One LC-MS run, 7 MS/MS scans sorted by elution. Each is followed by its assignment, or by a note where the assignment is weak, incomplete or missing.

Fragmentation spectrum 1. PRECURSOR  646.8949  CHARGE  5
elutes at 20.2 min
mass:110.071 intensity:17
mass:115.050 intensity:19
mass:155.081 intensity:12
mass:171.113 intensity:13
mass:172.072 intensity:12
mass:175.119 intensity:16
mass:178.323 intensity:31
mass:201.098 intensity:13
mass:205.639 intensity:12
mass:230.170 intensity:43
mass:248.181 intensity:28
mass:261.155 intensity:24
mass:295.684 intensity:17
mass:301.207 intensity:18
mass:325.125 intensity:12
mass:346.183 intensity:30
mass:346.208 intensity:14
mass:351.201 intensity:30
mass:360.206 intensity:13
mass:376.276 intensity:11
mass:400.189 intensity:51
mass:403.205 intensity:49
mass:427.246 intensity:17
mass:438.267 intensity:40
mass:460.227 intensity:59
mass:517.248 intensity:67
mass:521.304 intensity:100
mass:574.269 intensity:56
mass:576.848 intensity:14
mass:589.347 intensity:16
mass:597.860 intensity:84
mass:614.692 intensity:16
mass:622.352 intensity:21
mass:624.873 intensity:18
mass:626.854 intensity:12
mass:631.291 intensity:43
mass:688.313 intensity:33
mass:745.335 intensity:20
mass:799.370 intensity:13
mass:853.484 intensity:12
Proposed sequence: (+229.16)-AHT(+79.97)PTPGIYM(+15.99)GRPTHSGGGGGGGGGGGGGGGGGGR 0.90
Molecular formula: C125[13C]4H202N46[15N]O47PS | Precursor error: -1.3 ppm | Bonds covered: 11 of 34 | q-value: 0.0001
Fragment assignments: [(521.304, "b3-H3PO4"), (517.248, "y7"), (460.227, "y6"), (574.269, "y8"), (400.189, "b5-H2O++"), (403.205, "y5"), (631.291, "y9"), (230.170, "intact tag"), (438.267, "b2"), (688.313, "y10"), (346.183, "y4"), (261.155, "b3-H3PO4++"), (745.335, "y11"), (115.050, "internal GG"), (301.207, "b1"), (110.071, "H immonium"), (175.119, "y1"), (360.206, "b5-H3PO4++"), (799.370, "b5-H2O"), (171.113, "internal GI"), (155.081, "internal PG"), (172.072, "internal GGG")]

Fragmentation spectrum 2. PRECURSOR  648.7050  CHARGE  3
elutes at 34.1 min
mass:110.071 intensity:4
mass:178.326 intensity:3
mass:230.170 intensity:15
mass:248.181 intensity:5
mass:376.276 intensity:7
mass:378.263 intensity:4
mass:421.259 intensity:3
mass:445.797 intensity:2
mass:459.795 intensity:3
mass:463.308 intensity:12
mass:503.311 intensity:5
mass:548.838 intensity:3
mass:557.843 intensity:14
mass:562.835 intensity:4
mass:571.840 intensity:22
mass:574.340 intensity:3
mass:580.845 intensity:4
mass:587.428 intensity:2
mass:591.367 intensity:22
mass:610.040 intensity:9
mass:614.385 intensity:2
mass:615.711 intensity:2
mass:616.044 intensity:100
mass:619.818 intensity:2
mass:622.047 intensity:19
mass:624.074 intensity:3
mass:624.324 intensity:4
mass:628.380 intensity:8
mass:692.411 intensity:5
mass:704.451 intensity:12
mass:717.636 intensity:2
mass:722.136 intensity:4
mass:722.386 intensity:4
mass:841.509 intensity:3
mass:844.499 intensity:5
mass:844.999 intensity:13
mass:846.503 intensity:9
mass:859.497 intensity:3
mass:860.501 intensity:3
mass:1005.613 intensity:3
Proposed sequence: (+229.16)-K(+229.16)VS(+79.97)YSHIQSK(+229.16) 0.99
Molecular formula: C76[13C]12H146N18[15N]3O25P | Precursor error: +4.2 ppm | Bonds covered: 6 of 9 | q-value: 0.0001
Fragment assignments: [(616.044, "precursor-H3PO4+++"), (591.367, "y3"), (571.840, "b6-H3PO4++"), (230.170, "intact tag"), (704.451, "y4"), (463.308, "y2"), (628.380, "b7-H3PO4++"), (376.276, "y1"), (503.311, "b5-H3PO4++"), (692.411, "b8-H3PO4++"), (110.071, "H immonium"), (378.263, "b3-H3PO4++"), (459.795, "b4-H3PO4++"), (1005.613, "b5-H3PO4"), (574.340, "y3-NH3"), (841.509, "y5"), (421.259, "y5++"), (587.428, "b1")]

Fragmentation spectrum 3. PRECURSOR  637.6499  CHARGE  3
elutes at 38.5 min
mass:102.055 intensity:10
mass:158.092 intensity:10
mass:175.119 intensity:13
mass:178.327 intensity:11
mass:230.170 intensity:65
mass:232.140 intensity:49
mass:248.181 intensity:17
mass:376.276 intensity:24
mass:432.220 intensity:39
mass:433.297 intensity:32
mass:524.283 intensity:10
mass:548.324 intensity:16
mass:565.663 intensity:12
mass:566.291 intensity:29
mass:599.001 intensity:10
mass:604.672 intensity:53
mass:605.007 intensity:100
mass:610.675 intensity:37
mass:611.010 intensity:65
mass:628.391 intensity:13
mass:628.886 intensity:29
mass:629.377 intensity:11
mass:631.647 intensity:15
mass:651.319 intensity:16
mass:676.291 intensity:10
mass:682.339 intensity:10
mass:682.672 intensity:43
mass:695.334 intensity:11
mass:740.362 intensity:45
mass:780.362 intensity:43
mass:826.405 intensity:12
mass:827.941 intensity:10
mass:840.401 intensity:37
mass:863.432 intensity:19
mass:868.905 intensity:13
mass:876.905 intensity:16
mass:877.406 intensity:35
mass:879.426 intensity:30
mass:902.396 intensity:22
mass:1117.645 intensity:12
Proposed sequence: (+229.16)-YEEEVLSREDAEGR 0.99
Molecular formula: C77[13C]4H128N21[15N]O31 | Precursor error: +3.0 ppm | Bonds covered: 8 of 13 | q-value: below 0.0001
Fragment assignments: [(230.170, "intact tag"), (232.140, "y2"), (740.362, "b10++"), (780.362, "b4"), (432.220, "y4"), (840.401, "b12++"), (879.426, "b5"), (566.291, "y10++"), (902.396, "y8-NH3"), (651.319, "b3"), (631.647, "precursor-H2O+++"), (175.119, "y1"), (868.905, "b13++"), (695.334, "y12++"), (158.092, "y1-NH3"), (676.291, "y6"), (102.055, "E immonium")]

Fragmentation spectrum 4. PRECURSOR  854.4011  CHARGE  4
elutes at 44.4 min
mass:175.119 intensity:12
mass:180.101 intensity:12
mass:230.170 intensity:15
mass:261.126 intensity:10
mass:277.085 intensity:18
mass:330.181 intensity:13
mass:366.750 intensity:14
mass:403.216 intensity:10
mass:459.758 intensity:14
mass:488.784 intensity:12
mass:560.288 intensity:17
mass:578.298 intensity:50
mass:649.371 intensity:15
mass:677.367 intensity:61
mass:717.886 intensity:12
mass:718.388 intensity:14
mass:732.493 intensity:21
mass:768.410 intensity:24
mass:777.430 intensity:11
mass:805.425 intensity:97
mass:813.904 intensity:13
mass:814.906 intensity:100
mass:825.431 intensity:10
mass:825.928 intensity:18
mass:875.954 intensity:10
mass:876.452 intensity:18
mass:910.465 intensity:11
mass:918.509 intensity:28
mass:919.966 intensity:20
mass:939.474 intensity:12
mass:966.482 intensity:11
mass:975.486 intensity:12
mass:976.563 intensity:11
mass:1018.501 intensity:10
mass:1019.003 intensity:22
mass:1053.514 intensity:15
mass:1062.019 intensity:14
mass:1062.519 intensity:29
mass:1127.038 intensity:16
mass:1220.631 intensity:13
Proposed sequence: (+229.16)-SSSSVQLM(+15.99)ESSES(+79.97)TNTTIEDEDTK(+229.16)VR 0.85 or (+229.16)-SSSSVQLM(+15.99)ESS(+79.97)ESTNTTIEDEDTK(+229.16)VR 0.10 or (+229.16)-SSSSVQLM(+15.99)ESSEST(+79.97)NTTIEDEDTK(+229.16)VR 0.05
The doubt is over which residue is modified.
Molecular formula: C129[13C]8H231N34[15N]2O60PS | Precursor error: -1.3 ppm | Bonds covered: 12 of 25
Fragment assignments under the best match: [(805.425, "b6"), (677.367, "b5"), (578.298, "b4"), (1062.519, "y17-H3PO4++ isotope"), (918.509, "b7"), (768.410, "y11++"), (1019.003, "y16-H3PO4++ isotope"), (732.493, "y4"), (277.085, "internal M(+15.99)E"), (825.928, "y12++ isotope"), (876.452, "y13++ isotope"), (560.288, "b4-H2O"), (230.170, "intact tag"), (649.371, "a5"), (366.750, "y4++"), (1062.019, "y17-H3PO4++"), (718.388, "y10++ isotope"), (1220.631, "y8"), (717.886, "y10++"), (175.119, "y1"), (488.784, "y6++"), (910.465, "y14-H3PO4++"), (777.430, "a6"), (976.563, "y6"), (261.126, "internal LM(+15.99)"), (825.431, "y12++"), (1018.501, "y16-H3PO4++"), (875.954, "y13++")]

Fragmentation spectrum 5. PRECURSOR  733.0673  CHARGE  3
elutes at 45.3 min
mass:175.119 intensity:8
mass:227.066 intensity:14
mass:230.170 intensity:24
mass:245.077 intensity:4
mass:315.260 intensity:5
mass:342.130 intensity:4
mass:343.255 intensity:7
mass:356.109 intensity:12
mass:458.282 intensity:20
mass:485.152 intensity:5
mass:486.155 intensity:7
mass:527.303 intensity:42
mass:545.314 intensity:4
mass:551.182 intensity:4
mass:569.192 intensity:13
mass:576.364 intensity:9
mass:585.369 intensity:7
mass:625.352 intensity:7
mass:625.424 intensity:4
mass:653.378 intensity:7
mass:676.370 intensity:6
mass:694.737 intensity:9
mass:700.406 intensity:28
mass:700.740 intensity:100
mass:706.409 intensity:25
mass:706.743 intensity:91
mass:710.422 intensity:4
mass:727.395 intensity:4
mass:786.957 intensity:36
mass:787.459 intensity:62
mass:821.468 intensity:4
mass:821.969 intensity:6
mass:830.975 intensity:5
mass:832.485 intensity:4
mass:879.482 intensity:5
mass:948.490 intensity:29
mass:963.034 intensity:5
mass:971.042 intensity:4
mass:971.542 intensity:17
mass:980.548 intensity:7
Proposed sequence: (+229.16)-IDS(+79.97)PGLK(+229.16)PASQQVYR 0.90
Molecular formula: C89[13C]8H160N23[15N]2O30P | Precursor error: +4.1 ppm | Bonds covered: 6 of 14 | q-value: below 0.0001
Fragment assignments: [(787.459, "y12++ isotope"), (527.303, "b3-H3PO4"), (786.957, "y12++"), (948.490, "y8"), (700.406, "precursor-H3PO4+++"), (230.170, "intact tag"), (458.282, "b2"), (576.364, "b7-H3PO4++"), (175.119, "y1"), (625.352, "b7++"), (343.255, "b1"), (653.378, "y9++"), (821.969, "y13-H3PO4++ isotope"), (315.260, "a1"), (727.395, "precursor-NH3+++"), (625.424, "internal PGLK(+229.16)"), (821.468, "y13-H3PO4++")]

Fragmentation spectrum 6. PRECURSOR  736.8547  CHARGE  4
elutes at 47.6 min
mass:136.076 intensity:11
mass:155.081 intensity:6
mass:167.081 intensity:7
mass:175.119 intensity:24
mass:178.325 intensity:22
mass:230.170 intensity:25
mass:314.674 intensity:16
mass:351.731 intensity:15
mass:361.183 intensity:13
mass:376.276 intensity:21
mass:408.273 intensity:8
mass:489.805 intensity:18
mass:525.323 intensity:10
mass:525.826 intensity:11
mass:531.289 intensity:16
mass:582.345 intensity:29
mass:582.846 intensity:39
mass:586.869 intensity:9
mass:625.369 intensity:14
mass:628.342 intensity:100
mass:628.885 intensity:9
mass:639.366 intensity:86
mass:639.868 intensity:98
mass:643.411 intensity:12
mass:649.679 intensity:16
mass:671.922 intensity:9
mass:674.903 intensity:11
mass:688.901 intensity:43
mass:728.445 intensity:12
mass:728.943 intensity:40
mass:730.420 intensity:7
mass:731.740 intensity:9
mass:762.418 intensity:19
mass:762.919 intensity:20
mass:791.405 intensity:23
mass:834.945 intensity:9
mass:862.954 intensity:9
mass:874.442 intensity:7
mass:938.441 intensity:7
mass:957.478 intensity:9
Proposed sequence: (+229.16)-K(+229.16)DLYANNVM(+15.99)SGGTT(+79.97)M(+15.99)YPGIADR 0.45 or (+229.16)-K(+229.16)DLYANNVM(+15.99)SGGT(+79.97)TM(+15.99)YPGIADR 0.40 or (+229.16)-K(+229.16)DLYANNVM(+15.99)S(+79.97)GGTTM(+15.99)YPGIADR 0.10
The doubt is over which residue is modified.
Fragment assignments under the best match: [(628.342, "y6"), (639.868, "b7++ isotope"), (639.366, "b7++"), (688.901, "b8++"), (582.846, "b6++ isotope"), (582.345, "b6++"), (230.170, "intact tag"), (175.119, "y1"), (791.405, "y7"), (762.919, "b9++ isotope"), (762.418, "b9++"), (489.805, "b4++"), (314.674, "y6++"), (531.289, "y5"), (351.731, "b2++"), (361.183, "y3"), (525.826, "b5++ isotope"), (136.076, "Y immonium"), (525.323, "b5++"), (862.954, "b12++"), (408.273, "b3++"), (938.441, "y8"), (874.442, "y8-CH4SO"), (155.081, "internal PG")]

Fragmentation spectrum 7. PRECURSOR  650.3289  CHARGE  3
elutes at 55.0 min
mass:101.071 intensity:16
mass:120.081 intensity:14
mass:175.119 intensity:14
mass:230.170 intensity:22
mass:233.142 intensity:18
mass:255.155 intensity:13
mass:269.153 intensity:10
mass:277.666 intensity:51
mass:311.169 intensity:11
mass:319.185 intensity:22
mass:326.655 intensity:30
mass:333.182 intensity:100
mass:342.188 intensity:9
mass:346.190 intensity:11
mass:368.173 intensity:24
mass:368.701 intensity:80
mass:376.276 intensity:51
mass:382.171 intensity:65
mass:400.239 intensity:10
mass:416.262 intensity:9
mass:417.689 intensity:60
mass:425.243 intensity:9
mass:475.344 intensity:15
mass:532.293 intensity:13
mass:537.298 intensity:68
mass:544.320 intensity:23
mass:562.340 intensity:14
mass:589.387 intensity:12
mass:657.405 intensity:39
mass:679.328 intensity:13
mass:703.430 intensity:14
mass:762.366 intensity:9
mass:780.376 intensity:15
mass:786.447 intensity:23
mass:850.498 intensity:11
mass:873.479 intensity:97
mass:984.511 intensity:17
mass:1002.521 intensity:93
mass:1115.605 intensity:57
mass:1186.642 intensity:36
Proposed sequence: (+229.16)-T(+79.97)SHQALESELQQLR 0.65 or (+229.16)-TS(+79.97)HQALESELQQLR 0.35
The doubt is over which residue is modified.
Fragment assignments under the best match: [(333.182, "b4-H3PO4++"), (873.479, "y7"), (1002.521, "y8"), (368.701, "b5-H3PO4++"), (537.298, "b3-H3PO4"), (382.171, "b4++"), (417.689, "b5++"), (1115.605, "y9"), (657.405, "y5"), (1186.642, "y10"), (544.320, "y4"), (786.447, "y6"), (230.170, "intact tag"), (984.511, "y8-H2O"), (101.071, "Q immonium"), (175.119, "y1"), (400.239, "b2-H3PO4"), (269.153, "b3-H3PO4++"), (425.243, "b6-H3PO4++"), (416.262, "y3")]

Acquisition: In terms of species, the sample is from Mus musculus. Recorded for this sample: strain: C57BL/6J; material: quadriceps muscle; extract: TiO2 phosphopeptide enrichment (acetyl-lysine flow-through); sex: male; mixed groups: young, aged, aged + Corylin, pooled reference. enzyme=trypsin. The instrument in this experiment was Orbitrap Fusion Lumos.